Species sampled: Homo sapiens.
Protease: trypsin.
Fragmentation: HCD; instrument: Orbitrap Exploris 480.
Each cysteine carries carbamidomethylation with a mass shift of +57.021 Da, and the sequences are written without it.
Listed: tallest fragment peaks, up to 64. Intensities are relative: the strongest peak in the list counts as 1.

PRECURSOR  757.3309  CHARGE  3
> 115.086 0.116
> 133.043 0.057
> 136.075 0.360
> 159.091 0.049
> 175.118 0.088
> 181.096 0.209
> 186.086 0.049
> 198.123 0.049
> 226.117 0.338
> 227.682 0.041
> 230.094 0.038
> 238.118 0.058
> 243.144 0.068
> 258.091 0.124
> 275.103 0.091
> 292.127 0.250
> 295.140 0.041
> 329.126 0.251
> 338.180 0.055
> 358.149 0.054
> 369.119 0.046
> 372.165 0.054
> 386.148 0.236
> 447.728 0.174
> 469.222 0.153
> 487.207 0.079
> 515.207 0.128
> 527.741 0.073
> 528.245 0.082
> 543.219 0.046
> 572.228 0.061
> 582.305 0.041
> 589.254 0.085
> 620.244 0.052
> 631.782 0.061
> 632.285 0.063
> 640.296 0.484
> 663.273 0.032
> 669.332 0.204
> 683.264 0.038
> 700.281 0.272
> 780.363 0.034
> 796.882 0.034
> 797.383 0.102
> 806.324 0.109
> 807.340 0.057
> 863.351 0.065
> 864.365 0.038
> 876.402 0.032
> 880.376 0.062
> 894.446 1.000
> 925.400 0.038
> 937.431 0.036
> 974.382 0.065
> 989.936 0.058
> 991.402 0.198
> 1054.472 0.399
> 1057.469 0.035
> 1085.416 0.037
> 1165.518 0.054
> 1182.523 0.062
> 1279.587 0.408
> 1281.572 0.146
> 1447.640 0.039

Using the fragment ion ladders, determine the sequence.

The neutral mass of the precursor (m/z 757.3309, 3+) is 2268.971 Da.

Reading the y ions from the C-terminus, with water plus a proton (19.018) as the start:
y1 175.118: +156.100 = R
y2 338.180: +163.062 = Y
y3 469.222: +131.042 = M
y4 582.305: +113.083 = L/I
y5 669.332: +87.027 = S
y6 797.383: +128.051 = Q
y7 894.446: +97.063 = P
y8 1054.472: +160.026 = C(+57.02)
y9 1182.523: +128.051 = Q
y10 1279.587: +97.064 = P
Delta mass, final y ion to intact peptide (MH+): 990.39 = a stretch that the mass alone does not identify

b series | from N-terminus | start H+ (1.007):
b2 292.127: +291.120 = a gap that could be Q + Y
b ion 620.244: +328.117 = a stretch that the mass alone does not identify
b ion 806.324: +186.080 = W
b ion 863.351: +57.027 = G
b ion 991.402: +128.051 = Q

From these steps alone: {291.120}{328.117}WGQPQCPQSLMYR. L stands for leucine or isoleucine, which have the same mass.

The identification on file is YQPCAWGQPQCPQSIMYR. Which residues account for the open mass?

Gap 291.120 -> YQ (291.122)
Gap 328.117 -> PC[+57.0215]A (328.121)
Calculated mass 2268.987 Da; observed 2268.971 Da.

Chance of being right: 0.99
Marked peaks: 175.12 = y1; 338.18 = y2; 469.22 = y3; 582.31 = y4; 669.33 = y5; 797.38 = y6; 894.45 = y7; 447.73 = y7 2+; 1054.47 = y8; 527.74 = y8 2+; 1182.52 = y9; 1279.59 = y10; 640.30 = y10 2+; 989.94 = y16 2+; 292.13 = b2; 620.24 = b5; 806.32 = b6; 863.35 = b7; 991.40 = b8; 780.36 = y6-NH3; 1165.52 = y9-NH3; 631.78 = y10-NH3 2+; 1447.64 = y12-NH3; 275.10 = b2-NH3; 974.38 = b8-NH3; 186.09 = int GQ; 198.12 = int QP-CO; 226.12 = int QP; 230.09 = int PC-CO; 258.09 = int PC; 329.13 = int PCA; 372.17 = int WGQ; 386.15 = int QPC; 515.21 = int PCAW; 572.23 = int PCAWG; 700.28 = int PCAWGQ; 133.04 = imm(C(cam)); 136.08 = imm(Y); 159.09 = imm(W); 528.25 = y8 2+ isotope; 632.29 = y10-NH3 2+ isotope